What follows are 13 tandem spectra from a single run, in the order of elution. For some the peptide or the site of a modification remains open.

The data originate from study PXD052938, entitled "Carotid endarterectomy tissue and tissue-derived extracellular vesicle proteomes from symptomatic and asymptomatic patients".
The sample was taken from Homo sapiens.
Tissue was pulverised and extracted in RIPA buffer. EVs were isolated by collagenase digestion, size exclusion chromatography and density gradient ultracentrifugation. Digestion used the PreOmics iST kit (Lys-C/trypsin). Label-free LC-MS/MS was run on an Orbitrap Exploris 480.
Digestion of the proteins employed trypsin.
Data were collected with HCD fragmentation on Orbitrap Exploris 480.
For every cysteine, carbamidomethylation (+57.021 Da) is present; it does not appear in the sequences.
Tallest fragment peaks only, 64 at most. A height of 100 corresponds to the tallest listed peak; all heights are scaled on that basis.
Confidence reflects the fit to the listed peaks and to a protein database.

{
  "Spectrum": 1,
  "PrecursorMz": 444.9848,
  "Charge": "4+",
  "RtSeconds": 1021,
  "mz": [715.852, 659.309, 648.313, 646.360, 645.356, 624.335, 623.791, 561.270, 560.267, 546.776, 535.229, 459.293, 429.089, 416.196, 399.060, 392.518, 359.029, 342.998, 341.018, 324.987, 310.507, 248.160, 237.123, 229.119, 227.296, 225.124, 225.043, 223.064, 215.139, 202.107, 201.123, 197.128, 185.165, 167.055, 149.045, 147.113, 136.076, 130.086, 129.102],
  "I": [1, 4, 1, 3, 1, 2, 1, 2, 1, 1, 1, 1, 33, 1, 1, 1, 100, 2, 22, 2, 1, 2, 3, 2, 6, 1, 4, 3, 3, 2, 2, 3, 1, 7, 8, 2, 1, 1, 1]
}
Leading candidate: HRVQ[+0.9840]ELGHGCAALVTK
Estimated probability: 0.55
Runners-up: HR[+0.9840]VQELGHGCAALVTK (0.05)
The peaks do not settle the modification site.
Interpreted peaks under the best match:
mz,ion
147.113,y1
248.160,y2
392.518,b10 3+
623.791,b11 2+
416.196,b11 3+
659.309,b12 2+
715.852,b13 2+
129.102,y1-H2O
130.086,y1-NH3

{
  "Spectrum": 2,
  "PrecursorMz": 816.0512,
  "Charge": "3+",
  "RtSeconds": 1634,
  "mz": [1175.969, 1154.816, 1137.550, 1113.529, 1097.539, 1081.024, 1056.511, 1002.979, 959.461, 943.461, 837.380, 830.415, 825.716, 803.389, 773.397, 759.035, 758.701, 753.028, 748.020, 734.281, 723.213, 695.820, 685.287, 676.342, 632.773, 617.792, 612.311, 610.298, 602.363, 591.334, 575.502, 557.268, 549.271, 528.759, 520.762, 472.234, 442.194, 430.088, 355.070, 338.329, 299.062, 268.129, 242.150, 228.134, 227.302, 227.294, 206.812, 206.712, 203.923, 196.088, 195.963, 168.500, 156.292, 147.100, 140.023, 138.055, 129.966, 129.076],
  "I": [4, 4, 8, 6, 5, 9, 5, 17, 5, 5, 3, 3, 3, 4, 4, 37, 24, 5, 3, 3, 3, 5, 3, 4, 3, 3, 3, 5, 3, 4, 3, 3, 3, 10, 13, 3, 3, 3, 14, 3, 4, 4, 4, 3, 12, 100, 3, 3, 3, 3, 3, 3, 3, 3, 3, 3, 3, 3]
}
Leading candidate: GDP[+15.9949]GVGERGPP[+15.9949]GPQGP[+15.9949]P[+15.9949]GPP[+15.9949]GPSFR
Estimated probability: 0.30
Runners-up: none in contention
Interpreted peaks:
mz,ion
676.342,y6
773.397,y7
830.415,y8
943.461,y9
472.234,y9 2+
1056.511,y10
528.759,y10 2+
1113.529,y11
557.268,y11 2+
803.389,y16 2+
1002.979,y20 2+
1081.024,y22 2+
1137.550,y23 2+
758.701,y23 3+
442.194,b5
695.820,b15 2+
837.380,b18 2+
268.129,GPP[+15.9949] internal
612.311,P[+15.9949]GVGER internal
759.035,y23 3+ isotope

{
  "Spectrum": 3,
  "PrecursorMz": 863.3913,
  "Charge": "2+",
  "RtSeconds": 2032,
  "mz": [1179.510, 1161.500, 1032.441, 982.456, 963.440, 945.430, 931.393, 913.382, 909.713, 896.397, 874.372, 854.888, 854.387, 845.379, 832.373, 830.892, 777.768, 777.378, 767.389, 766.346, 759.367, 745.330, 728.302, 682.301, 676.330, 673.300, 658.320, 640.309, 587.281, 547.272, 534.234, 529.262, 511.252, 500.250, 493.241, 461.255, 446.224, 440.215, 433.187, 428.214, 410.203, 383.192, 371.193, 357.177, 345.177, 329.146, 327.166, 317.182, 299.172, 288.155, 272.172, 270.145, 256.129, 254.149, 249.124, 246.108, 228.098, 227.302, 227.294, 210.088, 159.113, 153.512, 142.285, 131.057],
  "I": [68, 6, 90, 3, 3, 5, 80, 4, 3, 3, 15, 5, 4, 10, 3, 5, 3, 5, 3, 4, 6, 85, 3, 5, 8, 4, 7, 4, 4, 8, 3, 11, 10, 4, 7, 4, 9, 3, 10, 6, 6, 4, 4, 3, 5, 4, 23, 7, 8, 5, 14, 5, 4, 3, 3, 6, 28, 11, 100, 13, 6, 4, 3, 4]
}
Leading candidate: ASSVTTFTGEPN[+0.9840]TCPR
Estimated probability: 0.80
Runners-up: none in contention
Interpreted peaks:
mz,ion
272.172,y2
745.330,y6
874.372,y7
931.393,y8
1032.441,y9
1179.510,y10
246.108,b3
345.177,b4
446.224,b5
547.272,b6
728.302,y6-NH3
913.382,y8-H2O
1161.500,y10-H2O
682.301,y12-H2O 2+
228.098,b3-H2O
327.166,b4-H2O
428.214,b5-H2O
529.262,b6-H2O
676.330,b7-H2O
777.378,b8-H2O
963.440,b10-H2O
317.182,a4
854.387,precursor-H2O 2+
249.124,TF internal
270.145,SVT-H2O internal
288.155,SVT internal
854.888,precursor-H2O 2+ isotope

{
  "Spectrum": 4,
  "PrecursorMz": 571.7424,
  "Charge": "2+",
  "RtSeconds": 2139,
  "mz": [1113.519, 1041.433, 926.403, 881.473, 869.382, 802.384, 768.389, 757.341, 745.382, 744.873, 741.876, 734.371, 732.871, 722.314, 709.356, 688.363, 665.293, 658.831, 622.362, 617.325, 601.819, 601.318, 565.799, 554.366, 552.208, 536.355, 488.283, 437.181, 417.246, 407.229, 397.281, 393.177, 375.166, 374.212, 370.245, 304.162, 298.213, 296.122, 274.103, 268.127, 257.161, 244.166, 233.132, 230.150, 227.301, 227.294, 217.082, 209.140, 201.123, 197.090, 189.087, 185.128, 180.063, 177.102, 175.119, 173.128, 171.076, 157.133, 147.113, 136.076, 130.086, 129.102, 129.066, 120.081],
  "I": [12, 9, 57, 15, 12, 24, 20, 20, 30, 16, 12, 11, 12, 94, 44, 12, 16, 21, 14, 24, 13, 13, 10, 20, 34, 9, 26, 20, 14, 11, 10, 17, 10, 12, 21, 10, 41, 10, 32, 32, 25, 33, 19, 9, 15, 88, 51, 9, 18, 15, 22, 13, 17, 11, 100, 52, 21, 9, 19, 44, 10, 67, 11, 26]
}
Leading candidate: unknown

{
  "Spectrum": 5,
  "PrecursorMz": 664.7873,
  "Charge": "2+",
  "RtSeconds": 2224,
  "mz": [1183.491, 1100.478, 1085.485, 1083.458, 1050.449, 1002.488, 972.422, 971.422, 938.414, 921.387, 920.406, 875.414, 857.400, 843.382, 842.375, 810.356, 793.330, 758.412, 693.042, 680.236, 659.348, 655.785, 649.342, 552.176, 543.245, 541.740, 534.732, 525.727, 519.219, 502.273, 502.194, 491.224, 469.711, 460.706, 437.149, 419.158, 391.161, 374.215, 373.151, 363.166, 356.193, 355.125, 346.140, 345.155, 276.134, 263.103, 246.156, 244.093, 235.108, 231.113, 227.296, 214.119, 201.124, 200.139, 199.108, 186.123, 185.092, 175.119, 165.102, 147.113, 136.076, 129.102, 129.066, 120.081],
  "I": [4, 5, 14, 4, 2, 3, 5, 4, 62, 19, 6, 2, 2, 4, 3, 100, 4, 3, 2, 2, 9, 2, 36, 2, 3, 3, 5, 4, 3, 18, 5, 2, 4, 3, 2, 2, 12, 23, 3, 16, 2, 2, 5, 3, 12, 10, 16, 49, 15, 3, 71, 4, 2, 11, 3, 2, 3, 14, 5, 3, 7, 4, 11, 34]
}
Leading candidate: GADFQCFQ[+0.9840]QAR
Estimated probability: 0.45
Runners-up: GADFQ[+0.9840]CFQQAR (0.05)
The peaks do not settle the modification site.
Interpreted peaks under the best match:
mz,ion
175.119,y1
246.156,y2
374.215,y3
810.356,y6
938.414,y7
469.711,y7 2+
1085.485,y8
543.245,y8 2+
129.066,b2
244.093,b3
391.161,b4
519.219,b5
793.330,y6-NH3
921.387,y7-NH3
534.732,y8-NH3 2+
1183.491,y9-NH3
373.151,b4-H2O
502.194,b5-NH3
363.166,a4
491.224,a5
655.785,precursor-H2O 2+
235.108,DF-CO internal
263.103,DF internal
276.134,FQ internal
437.149,CFQ[+0.9840] internal
120.081,Imm-F

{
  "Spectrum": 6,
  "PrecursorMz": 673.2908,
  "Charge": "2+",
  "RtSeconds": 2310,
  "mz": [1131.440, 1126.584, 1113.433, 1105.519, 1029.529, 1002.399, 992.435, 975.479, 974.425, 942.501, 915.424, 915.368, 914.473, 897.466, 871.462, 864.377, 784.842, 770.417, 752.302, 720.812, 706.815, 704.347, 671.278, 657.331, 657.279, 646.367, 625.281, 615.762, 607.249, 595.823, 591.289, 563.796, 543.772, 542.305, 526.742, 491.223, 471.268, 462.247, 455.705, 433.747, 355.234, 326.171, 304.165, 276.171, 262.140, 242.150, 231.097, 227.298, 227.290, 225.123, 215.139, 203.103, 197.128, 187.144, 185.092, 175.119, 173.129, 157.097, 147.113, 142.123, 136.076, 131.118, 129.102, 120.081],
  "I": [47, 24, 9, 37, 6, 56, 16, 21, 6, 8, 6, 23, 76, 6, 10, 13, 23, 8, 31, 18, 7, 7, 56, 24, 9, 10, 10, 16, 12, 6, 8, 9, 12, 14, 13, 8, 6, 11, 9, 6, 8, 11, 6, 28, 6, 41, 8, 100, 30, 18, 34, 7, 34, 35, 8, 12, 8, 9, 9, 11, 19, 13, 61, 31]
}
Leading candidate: no reliable match

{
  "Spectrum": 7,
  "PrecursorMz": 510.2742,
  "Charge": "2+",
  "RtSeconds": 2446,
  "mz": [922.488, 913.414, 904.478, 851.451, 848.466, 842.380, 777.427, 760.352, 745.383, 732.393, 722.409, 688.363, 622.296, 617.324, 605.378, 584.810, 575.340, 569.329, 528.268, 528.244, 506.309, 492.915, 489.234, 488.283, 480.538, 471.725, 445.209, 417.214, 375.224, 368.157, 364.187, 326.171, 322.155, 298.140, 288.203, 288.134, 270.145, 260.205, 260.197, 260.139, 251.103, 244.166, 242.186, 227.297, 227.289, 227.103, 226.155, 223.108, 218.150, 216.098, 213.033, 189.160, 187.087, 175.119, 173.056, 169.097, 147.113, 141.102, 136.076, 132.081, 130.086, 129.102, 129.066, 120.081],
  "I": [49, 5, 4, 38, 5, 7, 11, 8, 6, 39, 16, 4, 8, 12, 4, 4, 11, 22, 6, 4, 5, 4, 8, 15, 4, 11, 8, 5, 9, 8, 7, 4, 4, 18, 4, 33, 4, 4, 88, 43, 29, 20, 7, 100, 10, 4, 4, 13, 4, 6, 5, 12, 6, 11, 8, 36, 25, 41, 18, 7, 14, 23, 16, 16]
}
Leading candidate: VD[-18.0106]TFLDSLK
Estimated probability: 0.45
Runners-up: VDT[-18.0106]FLDSLK (0.40)
The peaks do not settle the modification site.
Interpreted peaks under the best match:
mz,ion
147.113,y1
260.197,y2
575.340,y5
722.409,y6
298.140,b3
445.209,b4
760.352,b7
129.102,y1-H2O
130.086,y1-NH3
242.186,y2-H2O
169.097,a2
270.145,a3
417.214,a4
120.081,Imm-F

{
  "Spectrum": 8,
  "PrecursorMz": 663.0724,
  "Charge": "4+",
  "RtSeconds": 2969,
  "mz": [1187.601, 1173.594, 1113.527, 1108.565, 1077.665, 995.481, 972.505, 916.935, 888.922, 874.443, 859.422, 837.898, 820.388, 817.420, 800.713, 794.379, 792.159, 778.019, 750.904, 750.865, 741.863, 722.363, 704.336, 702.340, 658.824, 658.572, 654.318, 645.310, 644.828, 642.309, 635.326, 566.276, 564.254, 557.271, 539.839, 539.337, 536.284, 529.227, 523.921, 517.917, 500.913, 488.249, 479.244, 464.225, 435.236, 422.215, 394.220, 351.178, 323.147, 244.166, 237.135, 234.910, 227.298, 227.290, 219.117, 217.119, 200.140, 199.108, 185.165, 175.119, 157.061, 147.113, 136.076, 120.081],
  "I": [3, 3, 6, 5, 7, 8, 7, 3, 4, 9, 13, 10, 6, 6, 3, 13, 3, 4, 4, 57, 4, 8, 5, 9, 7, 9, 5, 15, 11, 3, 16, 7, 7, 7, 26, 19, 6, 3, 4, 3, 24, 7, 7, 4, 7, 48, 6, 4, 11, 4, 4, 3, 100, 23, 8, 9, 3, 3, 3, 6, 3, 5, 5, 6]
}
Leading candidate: GPSHPLDLGTSSPN[+0.9840]TSQIHWTPYR
Estimated probability: 0.95
Runners-up: none in contention
Modified residues: deamidation on N14 | Chemical formula: C117H173N33O38
Interpreted peaks:
mz,ion
175.119,y1
435.236,y3
536.284,y4
722.363,y5
859.422,y6
972.505,y7
1187.601,y9
644.828,y10 2+
702.340,y11 2+
750.865,y12 2+
500.913,y12 3+
794.379,y13 2+
837.898,y14 2+
916.935,y16 2+
704.336,b7
817.420,b8
874.443,b9
488.249,b10 2+
741.863,y12-H2O 2+
479.244,b10-H2O 2+
566.276,b12-H2O 2+
658.572,precursor-H2O 4+
658.824,precursor-NH3 4+
529.227,PN[+0.9840]TSQ internal
642.309,PN[+0.9840]TSQI internal
136.076,Imm-Y

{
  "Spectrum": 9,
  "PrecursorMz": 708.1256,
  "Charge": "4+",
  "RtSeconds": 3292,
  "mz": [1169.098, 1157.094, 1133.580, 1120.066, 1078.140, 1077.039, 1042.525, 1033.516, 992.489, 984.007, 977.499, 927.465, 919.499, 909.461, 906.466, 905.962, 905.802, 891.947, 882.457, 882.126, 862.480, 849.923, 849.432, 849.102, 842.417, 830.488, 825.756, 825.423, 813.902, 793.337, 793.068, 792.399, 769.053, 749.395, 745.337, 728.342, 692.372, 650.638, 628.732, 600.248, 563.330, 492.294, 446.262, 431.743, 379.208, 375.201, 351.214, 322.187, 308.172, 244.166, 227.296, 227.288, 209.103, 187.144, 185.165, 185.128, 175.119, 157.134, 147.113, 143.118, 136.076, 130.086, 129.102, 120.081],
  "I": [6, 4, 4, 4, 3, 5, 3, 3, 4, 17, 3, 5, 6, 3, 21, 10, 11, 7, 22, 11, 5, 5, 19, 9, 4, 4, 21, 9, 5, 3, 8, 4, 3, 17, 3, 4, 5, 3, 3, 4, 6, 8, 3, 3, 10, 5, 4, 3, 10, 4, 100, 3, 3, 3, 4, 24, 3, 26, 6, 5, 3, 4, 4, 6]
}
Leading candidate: none found

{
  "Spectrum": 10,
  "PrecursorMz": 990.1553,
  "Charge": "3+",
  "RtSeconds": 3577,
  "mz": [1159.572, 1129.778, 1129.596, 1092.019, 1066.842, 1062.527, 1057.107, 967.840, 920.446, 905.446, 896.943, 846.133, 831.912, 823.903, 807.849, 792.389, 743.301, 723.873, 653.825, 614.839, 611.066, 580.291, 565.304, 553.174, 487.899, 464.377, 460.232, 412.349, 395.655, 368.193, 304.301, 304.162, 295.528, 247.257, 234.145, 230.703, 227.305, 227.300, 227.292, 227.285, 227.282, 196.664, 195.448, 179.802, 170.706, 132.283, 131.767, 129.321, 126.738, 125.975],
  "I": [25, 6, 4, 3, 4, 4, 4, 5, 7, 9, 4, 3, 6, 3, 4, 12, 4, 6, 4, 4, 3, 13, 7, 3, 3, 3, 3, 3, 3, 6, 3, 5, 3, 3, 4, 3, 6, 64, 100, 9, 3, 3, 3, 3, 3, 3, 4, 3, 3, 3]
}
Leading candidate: PLIQHPIDSQVAM[+15.9949]SEFPAAQPLYDER
Estimated probability: 0.90
Runners-up: none in contention
Modified residues: oxidation on M13 | Chemical formula: C132H202N34O42S
Interpreted peaks:
mz,ion
304.162,y2
792.389,y6
920.446,y7
1062.527,y9
1159.572,y10
580.291,y10 2+
653.825,y11 2+
1129.596,b10
565.304,b10 2+
614.839,b11 2+
723.873,b13 2+
831.912,b15 2+
905.446,b16 2+
368.193,PAAQ internal

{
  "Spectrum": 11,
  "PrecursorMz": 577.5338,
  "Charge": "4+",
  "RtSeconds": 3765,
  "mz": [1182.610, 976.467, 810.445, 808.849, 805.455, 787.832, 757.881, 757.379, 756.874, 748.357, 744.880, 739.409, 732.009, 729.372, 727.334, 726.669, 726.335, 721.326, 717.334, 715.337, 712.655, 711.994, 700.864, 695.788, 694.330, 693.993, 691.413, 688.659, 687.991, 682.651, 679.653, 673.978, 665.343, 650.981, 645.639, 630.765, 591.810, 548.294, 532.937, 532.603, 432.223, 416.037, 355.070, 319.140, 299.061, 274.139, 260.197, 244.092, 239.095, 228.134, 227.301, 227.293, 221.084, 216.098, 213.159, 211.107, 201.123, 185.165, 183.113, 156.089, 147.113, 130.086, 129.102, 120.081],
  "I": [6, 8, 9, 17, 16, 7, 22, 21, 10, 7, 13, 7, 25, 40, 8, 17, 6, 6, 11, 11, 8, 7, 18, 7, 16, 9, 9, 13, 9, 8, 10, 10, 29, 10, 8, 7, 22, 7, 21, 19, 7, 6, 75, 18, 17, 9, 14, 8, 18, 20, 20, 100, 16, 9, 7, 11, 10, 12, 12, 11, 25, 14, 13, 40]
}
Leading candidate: INESTQNWHQLENIGNFIK with a sodium ion in place of a proton (+21.982 Da) (unlocalised)
Estimated probability: 0.40
Runners-up: none in contention
Interpreted peaks:
mz,ion
147.113,y1
260.197,y2
691.413,y6
805.455,y7
693.993,y17 3+
732.009,y18 3+
228.134,b2
630.765,b10 2+
808.849,b13 2+
129.102,y1-H2O
130.086,y1-NH3
211.107,b2-NH3
319.140,GNF internal
432.223,IGNF internal
120.081,Imm-F
694.330,y17 3+ isotope

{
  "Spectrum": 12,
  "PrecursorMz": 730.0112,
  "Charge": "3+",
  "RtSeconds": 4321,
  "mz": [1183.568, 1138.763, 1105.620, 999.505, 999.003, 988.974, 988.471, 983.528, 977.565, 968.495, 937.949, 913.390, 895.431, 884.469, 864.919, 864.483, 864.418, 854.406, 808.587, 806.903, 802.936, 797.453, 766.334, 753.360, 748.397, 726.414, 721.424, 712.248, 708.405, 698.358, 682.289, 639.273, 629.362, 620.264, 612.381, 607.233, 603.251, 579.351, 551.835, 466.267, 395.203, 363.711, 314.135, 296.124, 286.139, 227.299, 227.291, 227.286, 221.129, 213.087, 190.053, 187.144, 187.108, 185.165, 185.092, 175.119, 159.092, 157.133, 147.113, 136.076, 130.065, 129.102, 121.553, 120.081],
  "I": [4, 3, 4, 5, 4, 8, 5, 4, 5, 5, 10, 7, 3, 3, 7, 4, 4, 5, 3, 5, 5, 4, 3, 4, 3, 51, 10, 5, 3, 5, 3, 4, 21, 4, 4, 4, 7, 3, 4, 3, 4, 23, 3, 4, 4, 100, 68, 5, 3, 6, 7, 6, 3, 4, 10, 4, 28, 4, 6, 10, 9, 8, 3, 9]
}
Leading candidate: DPTFDTITYEWAPPGVTQK, carrying a sodium ion in place of a proton (+21.982 Da) at an undetermined site
Estimated probability: 0.90
Runners-up: none in contention
Interpreted peaks:
mz,ion
147.113,y1
629.362,y6
726.414,y7
363.711,y7 2+
797.453,y8
983.528,y9
806.903,y14 2+
864.418,y15 2+
937.949,y16 2+
988.471,y17 2+
213.087,b2
314.135,b3
129.102,y1-H2O
708.405,y7-H2O
296.124,b3-H2O
185.092,a2
286.139,a3
120.081,Imm-F
136.076,Imm-Y
159.092,Imm-W
864.919,y15 2+ isotope
988.974,y17 2+ isotope

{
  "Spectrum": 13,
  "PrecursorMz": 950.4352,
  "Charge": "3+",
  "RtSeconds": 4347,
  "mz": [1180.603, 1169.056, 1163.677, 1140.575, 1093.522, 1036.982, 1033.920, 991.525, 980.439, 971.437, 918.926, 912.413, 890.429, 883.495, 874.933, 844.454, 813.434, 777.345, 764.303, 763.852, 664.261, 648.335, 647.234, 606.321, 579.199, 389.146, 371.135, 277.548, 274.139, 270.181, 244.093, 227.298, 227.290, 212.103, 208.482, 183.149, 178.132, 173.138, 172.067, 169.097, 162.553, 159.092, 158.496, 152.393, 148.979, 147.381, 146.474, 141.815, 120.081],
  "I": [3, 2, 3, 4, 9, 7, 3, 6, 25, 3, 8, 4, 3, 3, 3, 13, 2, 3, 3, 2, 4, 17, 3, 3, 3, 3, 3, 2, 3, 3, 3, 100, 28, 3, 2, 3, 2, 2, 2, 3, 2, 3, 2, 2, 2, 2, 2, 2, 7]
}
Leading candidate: SSEM[+15.9949]NVLIPTEGGDFNEFPVPEQFK + a sodium ion in place of a proton (+21.982 Da) (site open)
Estimated probability: 0.40
Runners-up: none in contention
Interpreted peaks:
mz,ion
648.335,y5
844.454,y7
991.525,y8
980.439,y17 2+
1036.982,y18 2+
1093.522,y19 2+
664.261,b6
777.345,b7
890.429,b8
971.437,y17-H2O 2+
647.234,b6-NH3
579.199,PTE[+21.9819]GGD internal
120.081,Imm-F